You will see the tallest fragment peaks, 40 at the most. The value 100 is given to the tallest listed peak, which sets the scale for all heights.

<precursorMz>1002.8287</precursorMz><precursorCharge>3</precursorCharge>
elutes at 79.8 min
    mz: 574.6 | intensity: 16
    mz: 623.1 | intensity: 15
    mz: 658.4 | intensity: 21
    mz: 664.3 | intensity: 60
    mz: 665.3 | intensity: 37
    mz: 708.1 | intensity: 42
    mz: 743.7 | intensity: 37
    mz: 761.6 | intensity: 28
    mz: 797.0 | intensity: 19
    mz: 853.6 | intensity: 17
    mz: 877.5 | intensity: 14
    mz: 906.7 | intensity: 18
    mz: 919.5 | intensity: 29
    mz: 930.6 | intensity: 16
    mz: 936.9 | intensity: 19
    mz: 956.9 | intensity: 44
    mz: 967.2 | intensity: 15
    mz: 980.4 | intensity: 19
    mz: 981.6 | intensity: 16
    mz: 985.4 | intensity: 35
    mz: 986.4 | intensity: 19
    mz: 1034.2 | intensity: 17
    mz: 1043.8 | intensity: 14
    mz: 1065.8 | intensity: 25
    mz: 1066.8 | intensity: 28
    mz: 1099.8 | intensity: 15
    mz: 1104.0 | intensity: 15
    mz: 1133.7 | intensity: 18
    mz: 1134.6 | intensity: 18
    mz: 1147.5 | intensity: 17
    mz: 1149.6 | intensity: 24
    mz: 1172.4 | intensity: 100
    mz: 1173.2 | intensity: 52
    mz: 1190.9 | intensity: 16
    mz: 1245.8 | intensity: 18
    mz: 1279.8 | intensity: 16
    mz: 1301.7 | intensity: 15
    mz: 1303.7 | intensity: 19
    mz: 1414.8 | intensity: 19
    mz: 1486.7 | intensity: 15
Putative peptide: (tmtpro)-YIYDQC(cam)PAVAGYGPIEQLPDYNR, 90%
PTMs: a TMTpro tag on the N-terminus and carbamidomethylation on C6
Molecular formula: C130[13C]7H201N31[15N]2O41S
Error: +2.9 ppm
Explained intensity: 36%
Bonds covered: 4 of 22
Taxon: Homo sapiens
Stretches of unproven order: Y1-V9, G11-Y12, G13-L18, P19-R23
Explained peaks:
y9++ or b6++: 574.6
y10++ or b7++: 623.1
y5: 664.3
b9++: 708.1
y13++: 761.6
y14++: 797.0
b12++: 853.6
y17++ or b14++: 930.6
y9 or b6: 1147.5
b18++: 1172.4
y11: 1301.7
b9: 1414.8

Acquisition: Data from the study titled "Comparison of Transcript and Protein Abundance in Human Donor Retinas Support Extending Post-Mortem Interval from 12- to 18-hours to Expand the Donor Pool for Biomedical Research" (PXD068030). Sample from Homo sapiens. Experimental condition: material: retina (macular punch inferior to fovea); mixed in multiplex: post-mortem interval 12 h and 18 h, 7 donors; fraction: high pH fraction 28% acetonitrile. Proteolysis was carried out with trypsin. MS2 spectra: CID, acquired on Orbitrap Eclipse. Fragment masses are of low resolution, good to about 0.5 m/z.